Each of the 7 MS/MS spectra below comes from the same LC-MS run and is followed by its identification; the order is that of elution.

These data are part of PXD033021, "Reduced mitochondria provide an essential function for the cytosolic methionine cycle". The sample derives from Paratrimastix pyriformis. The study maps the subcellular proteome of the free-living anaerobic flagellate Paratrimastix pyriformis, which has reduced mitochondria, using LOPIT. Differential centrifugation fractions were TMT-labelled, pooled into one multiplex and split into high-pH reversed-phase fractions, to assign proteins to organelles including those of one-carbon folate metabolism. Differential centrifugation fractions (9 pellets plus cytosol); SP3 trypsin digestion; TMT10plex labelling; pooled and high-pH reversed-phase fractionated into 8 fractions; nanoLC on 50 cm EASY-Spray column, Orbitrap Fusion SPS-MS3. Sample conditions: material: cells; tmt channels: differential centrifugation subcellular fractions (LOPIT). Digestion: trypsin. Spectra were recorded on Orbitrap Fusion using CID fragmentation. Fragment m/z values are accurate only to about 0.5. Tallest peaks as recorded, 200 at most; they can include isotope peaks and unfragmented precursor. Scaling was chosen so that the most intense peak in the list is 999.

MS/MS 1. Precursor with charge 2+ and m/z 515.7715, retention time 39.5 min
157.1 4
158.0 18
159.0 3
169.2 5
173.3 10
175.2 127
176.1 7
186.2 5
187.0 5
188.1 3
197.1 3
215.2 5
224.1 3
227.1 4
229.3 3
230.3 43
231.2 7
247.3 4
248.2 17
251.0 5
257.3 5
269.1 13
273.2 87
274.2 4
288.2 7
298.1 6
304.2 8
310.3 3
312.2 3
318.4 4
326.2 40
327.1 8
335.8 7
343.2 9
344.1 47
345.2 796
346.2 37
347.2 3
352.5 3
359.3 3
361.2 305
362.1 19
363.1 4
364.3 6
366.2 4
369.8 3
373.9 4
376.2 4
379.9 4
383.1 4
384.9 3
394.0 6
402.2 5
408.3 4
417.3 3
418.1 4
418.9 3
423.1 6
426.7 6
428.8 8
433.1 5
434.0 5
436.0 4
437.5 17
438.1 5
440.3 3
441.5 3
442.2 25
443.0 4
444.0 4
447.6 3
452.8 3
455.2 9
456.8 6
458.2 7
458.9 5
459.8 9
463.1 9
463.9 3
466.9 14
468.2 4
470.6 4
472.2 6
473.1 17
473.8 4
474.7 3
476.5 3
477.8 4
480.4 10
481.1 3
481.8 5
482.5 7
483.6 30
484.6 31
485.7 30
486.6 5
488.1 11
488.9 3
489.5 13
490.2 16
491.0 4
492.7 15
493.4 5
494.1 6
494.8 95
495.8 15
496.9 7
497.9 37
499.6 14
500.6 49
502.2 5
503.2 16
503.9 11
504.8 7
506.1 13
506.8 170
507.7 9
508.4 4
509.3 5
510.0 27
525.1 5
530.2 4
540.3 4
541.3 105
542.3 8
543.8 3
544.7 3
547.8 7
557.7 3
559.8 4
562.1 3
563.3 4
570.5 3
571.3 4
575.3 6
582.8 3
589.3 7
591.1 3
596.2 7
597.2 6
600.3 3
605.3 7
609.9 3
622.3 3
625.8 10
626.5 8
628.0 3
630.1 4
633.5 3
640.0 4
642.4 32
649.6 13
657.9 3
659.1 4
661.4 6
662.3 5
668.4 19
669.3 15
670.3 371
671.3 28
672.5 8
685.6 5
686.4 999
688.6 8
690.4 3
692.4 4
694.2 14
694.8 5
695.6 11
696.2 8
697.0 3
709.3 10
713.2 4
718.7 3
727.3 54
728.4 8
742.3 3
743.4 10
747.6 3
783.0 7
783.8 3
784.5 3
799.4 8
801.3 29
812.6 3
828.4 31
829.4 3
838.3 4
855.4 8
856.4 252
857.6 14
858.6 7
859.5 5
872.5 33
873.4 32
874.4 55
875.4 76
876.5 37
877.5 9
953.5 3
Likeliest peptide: (tmt)-DPVEGER
Probability: 0.99
Lower-ranked matches: none close
Ion assignments: 175.2: y1, 344.1: y3-NH3, 345.2: b1, 361.2: y3, 362.1: y3 iso1, 442.2: b2, 506.8: prec-H2O++, 541.3: b3, 542.3: b3 iso1, 642.4: a4, 670.3: b4, 671.3: b4 iso1, 686.4: y6, 727.3: b5, 728.4: b5 iso1, 828.4: a6, 856.4: b6, 857.6: b6 iso1

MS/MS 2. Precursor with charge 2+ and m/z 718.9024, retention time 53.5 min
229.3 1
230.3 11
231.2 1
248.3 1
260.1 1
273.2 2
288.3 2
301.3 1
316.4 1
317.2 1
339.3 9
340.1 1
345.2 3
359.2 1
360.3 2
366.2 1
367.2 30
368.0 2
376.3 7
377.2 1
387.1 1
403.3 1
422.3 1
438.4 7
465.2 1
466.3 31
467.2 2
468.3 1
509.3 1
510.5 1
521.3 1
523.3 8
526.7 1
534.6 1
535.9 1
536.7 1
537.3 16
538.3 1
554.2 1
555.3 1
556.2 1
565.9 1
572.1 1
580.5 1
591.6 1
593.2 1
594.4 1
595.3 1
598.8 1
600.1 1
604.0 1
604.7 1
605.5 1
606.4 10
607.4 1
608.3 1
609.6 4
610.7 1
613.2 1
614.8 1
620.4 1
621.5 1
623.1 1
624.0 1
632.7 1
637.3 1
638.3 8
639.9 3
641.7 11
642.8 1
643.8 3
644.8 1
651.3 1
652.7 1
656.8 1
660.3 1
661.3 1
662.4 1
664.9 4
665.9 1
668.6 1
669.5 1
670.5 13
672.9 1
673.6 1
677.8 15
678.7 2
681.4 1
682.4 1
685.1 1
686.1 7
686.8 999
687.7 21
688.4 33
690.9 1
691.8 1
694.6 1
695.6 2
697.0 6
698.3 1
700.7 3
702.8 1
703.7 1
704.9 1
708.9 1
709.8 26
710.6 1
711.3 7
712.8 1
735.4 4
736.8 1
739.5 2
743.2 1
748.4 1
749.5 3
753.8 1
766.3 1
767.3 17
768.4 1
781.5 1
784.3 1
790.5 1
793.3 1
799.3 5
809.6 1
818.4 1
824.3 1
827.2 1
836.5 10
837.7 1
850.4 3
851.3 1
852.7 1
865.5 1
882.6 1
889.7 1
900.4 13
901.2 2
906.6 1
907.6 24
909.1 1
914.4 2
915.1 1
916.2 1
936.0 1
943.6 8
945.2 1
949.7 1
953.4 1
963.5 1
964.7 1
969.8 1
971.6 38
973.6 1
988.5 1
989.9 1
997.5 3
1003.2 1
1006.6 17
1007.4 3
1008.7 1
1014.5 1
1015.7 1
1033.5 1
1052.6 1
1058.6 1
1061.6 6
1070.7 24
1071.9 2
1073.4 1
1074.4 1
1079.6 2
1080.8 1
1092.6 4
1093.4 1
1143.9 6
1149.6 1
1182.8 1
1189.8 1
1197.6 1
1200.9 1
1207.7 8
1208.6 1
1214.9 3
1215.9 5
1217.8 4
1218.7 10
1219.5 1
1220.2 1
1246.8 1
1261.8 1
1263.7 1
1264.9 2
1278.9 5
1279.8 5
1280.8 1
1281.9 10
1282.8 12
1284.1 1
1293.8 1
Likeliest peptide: (tmt)-HVATEM(ox)FK(tmt)
Probability: 0.90
Lower-ranked matches: none close
Ion assignments: 367.2: b1, 466.3: b2, 467.2: b2 iso1, 709.8: prec-H2O++, 971.6: y6, 1070.7: y7

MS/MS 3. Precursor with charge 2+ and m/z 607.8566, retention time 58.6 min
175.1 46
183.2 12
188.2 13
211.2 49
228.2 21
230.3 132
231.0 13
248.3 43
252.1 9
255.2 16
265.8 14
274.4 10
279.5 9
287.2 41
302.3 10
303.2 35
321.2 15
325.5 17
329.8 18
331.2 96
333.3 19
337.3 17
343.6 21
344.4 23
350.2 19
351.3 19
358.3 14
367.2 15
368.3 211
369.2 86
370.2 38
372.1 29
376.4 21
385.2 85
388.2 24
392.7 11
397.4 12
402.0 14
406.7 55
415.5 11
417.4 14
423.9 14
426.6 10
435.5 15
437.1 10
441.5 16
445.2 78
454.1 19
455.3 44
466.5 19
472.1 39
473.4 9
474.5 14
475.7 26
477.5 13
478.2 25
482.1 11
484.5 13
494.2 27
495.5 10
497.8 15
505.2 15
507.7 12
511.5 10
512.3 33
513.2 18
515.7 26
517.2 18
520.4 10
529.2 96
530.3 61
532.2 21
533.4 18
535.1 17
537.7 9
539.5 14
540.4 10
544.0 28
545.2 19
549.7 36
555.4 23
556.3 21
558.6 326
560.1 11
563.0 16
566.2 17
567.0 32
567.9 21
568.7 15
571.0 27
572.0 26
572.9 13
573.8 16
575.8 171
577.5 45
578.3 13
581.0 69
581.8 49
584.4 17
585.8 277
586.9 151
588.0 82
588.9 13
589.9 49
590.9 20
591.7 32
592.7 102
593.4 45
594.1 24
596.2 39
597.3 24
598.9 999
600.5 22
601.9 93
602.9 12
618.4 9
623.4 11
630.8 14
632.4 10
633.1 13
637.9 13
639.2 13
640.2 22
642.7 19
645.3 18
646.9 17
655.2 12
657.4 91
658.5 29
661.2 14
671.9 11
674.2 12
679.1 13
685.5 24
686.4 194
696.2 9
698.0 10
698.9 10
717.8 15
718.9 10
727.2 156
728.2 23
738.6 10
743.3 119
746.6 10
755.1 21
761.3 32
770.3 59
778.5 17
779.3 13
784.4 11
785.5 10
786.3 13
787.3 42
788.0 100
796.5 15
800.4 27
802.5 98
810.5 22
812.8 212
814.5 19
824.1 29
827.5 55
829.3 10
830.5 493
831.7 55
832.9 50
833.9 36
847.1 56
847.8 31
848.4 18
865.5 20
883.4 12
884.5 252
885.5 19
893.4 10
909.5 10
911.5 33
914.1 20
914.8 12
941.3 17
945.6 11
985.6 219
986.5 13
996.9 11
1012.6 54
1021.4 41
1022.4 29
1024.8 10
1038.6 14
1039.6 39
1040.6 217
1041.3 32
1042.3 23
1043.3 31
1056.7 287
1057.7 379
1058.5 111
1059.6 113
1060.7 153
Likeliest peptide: (tmt)-TGGIQGSPIR
Probability: 0.99
Lower-ranked matches: none close
Ion assignments: 175.1: y1, 303.2: a1, 331.2: b1, 368.3: y3-NH3, 385.2: y3, 388.2: b2, 445.2: b3, 455.3: y4-NH3, 512.3: y5-NH3, 529.2: y5, 558.6: b4, 598.9: prec-H2O++, 657.4: y6, 686.4: b5, 743.3: b6, 802.5: a7, 810.5: y8-NH3, 827.5: y8, 830.5: b7, 884.5: y9, 885.5: y9 iso1, 1012.6: a9, 1040.6: b9

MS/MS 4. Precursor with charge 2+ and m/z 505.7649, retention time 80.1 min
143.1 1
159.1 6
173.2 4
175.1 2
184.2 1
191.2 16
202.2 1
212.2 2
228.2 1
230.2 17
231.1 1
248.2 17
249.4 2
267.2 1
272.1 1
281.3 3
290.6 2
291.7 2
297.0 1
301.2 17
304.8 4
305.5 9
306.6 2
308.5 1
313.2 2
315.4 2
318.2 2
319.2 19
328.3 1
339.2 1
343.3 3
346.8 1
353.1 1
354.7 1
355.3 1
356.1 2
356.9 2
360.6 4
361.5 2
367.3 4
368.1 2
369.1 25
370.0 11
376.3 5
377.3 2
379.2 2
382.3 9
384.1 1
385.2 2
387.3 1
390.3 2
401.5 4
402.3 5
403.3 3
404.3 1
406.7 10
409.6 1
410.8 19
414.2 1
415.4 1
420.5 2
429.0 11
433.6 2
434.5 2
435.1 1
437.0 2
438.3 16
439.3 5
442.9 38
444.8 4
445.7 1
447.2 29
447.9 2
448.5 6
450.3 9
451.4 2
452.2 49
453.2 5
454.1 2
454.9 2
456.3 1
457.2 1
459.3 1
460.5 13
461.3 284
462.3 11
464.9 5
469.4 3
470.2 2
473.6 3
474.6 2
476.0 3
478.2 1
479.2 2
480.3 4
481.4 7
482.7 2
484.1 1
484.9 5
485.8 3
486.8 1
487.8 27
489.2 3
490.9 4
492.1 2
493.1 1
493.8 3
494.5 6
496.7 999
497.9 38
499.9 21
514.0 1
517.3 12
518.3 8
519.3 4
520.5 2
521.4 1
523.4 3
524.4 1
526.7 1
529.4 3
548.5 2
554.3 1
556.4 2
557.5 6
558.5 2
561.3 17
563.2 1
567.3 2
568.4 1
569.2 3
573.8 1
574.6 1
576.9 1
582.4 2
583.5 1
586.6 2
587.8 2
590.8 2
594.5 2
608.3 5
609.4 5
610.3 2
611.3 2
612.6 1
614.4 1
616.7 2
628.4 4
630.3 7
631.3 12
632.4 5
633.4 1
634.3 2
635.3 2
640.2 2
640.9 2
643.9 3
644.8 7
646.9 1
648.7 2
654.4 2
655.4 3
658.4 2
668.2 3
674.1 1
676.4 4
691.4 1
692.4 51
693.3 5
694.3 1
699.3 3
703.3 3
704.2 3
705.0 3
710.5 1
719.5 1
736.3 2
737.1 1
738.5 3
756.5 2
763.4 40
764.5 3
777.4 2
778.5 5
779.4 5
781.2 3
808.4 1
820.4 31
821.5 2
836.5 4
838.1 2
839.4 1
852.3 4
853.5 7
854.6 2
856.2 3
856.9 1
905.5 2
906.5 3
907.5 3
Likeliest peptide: (tmt)-M(ox)ALMAGTA
Probability: 0.95
Lower-ranked matches: (tmt)-MALM(ox)AGTA [0.05]
Ion assignments (first sequence): 461.3: b7++, 496.7: prec-H2O++, 692.4: b4, 693.3: b4 iso1, 763.4: b5, 764.5: b5 iso1, 820.4: b6, 821.5: b6 iso1

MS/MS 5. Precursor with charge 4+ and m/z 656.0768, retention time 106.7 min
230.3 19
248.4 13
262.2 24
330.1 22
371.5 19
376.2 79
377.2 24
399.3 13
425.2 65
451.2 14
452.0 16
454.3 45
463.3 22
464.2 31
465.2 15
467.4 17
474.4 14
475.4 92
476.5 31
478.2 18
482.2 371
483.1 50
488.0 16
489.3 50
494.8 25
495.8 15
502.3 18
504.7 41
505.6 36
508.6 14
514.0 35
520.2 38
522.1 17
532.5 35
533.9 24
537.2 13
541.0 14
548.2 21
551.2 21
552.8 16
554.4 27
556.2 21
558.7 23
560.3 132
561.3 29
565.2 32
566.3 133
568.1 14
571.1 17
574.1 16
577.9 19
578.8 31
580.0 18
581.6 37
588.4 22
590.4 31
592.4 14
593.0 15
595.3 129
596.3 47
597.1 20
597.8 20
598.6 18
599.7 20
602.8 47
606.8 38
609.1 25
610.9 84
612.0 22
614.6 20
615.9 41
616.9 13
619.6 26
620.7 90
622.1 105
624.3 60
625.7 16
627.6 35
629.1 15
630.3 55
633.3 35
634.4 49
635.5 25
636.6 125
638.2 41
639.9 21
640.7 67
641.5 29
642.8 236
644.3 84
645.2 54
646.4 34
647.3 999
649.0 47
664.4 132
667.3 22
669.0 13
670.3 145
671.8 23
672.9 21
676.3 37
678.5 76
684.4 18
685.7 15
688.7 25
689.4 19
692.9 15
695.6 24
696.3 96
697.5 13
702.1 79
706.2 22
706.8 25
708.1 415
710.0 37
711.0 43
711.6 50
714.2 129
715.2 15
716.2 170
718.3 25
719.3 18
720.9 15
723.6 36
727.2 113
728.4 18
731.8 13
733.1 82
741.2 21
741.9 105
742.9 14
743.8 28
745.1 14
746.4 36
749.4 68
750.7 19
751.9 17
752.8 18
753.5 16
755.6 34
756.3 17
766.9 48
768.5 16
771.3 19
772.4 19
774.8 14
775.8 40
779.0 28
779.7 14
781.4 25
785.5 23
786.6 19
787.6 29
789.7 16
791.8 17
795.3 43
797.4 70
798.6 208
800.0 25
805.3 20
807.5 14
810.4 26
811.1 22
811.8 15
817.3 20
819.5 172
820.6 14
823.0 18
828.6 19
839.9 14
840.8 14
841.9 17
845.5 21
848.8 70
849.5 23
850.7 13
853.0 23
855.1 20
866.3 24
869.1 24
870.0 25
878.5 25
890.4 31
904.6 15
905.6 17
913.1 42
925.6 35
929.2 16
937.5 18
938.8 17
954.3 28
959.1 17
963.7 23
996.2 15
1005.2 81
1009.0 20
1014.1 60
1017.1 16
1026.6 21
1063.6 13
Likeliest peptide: (tmt)-HAEFFSFGTNDLTQTTLGYSR
Probability: 0.99
Lower-ranked matches: none close
Ion assignments: 262.2: y2, 425.2: y3, 482.2: y4, 483.1: y4 iso1, 595.3: y5, 596.3: y5 iso1, 696.3: y6, 714.2: b4, 715.2: b4 iso1, 741.9: b11++, 797.4: y7, 798.6: b12++, 1005.2: b16-H2O++

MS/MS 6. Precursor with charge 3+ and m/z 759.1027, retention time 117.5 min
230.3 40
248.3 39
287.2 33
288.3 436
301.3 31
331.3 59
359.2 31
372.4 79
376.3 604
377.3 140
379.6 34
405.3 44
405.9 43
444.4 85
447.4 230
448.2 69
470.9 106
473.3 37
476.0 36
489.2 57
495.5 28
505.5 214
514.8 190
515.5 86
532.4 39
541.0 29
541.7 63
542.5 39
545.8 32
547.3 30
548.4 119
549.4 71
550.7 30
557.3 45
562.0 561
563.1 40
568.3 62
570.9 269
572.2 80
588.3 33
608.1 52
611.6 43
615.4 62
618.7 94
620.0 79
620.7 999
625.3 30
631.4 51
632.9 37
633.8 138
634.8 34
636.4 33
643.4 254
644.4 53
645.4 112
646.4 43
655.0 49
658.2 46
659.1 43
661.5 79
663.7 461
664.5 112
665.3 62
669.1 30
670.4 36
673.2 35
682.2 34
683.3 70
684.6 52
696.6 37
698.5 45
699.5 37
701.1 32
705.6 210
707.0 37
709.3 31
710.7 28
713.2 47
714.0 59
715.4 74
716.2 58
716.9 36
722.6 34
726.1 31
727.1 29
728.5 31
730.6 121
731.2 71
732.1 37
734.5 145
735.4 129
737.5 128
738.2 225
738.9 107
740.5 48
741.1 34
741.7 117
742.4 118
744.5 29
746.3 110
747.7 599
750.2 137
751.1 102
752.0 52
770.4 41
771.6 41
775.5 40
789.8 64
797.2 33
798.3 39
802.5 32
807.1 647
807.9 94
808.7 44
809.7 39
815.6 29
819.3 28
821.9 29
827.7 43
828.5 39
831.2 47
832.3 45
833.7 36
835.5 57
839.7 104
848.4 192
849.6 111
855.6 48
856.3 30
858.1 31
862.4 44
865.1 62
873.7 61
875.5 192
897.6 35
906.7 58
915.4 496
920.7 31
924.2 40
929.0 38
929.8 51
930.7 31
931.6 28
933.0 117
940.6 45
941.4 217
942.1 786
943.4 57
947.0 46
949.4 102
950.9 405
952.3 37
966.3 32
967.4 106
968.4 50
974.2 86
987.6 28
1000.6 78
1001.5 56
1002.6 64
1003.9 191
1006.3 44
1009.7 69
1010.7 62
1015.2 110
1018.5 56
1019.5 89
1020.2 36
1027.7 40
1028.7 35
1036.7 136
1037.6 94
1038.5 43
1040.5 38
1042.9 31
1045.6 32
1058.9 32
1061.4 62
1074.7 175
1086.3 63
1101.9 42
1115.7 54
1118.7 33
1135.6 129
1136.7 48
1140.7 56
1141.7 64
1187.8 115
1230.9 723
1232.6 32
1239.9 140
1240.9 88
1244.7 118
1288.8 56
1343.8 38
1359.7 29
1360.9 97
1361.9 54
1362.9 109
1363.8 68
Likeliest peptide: (tmt)-AAPTLSGLSLVSTNADTAK(tmt)
Probability: 0.99
Lower-ranked matches: none close
Ion assignments: 301.3: b1, 372.4: b2, 376.3: y1, 377.3: y1 iso1, 447.4: y2, 448.2: y2 iso1, 505.5: b9-H2O++, 548.4: y3, 562.0: b10-H2O++, 570.9: b10++, 620.7: b11++, 663.7: b12++ or y4, 705.6: b13-H2O++, 734.5: y5, 770.4: b6, 807.1: b15++, 848.4: y6, 915.4: b17++, 940.6: b8, 950.9: b18++, 1027.7: b9, 1036.7: y8, 1037.6: y8 iso1, 1135.6: y9, 1136.7: y9 iso1, 1140.7: b10, 1239.9: b11, 1240.9: b11 iso1

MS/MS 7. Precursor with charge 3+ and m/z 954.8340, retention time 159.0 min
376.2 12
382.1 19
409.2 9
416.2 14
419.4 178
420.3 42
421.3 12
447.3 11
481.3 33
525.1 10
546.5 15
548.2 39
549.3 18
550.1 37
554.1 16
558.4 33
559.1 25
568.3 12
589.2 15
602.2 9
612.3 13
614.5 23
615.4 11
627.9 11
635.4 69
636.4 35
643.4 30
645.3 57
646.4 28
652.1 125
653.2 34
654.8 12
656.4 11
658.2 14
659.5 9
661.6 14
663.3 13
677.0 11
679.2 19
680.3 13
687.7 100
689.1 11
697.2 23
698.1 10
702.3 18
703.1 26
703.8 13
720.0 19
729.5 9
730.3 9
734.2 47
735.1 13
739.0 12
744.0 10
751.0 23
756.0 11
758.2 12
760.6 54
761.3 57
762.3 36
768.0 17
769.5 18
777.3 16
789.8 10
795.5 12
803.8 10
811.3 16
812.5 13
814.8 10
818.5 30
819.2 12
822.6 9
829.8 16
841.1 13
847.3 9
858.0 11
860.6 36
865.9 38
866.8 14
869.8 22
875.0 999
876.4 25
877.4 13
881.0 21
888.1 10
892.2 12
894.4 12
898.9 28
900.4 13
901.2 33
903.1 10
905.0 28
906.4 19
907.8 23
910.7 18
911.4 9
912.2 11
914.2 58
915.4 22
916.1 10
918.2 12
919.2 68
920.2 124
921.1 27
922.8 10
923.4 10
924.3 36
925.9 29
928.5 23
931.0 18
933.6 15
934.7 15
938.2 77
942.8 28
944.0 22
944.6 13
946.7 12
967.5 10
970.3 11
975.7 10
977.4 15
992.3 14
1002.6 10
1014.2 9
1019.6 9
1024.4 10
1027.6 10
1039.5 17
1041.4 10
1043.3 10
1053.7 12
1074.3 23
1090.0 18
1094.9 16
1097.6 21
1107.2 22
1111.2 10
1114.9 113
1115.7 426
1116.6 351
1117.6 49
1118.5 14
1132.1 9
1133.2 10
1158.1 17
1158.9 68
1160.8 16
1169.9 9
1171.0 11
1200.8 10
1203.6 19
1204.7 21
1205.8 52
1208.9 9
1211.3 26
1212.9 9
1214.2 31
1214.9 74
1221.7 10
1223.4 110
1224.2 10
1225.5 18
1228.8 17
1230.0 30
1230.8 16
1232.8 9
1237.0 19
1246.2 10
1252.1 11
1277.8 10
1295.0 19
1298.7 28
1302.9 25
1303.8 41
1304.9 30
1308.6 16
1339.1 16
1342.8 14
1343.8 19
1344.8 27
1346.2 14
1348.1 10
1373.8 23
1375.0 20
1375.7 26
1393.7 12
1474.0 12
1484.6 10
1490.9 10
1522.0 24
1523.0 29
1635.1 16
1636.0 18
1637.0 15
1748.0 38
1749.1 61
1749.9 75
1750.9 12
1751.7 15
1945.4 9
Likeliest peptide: (tmt)-GQMVGPFEQVAFNLPVGQVSEPFR
Probability: 0.99
Lower-ranked matches: none close
Ion assignments: 419.4: y3, 420.3: y3 iso1, 548.2: y4, 549.3: y4 iso1, 558.4: y10++, 635.4: y5, 636.4: y5 iso1, 645.3: b4, 646.4: b4 iso1, 652.1: b10++, 687.7: b11++, 928.5: b7-H2O, 1097.6: y10-H2O, 1114.9: b19++, 1115.7: y10, 1116.6: y10 iso1, 1344.8: b23++, 1373.8: b11, 1375.0: b11 iso1, 1748.0: b14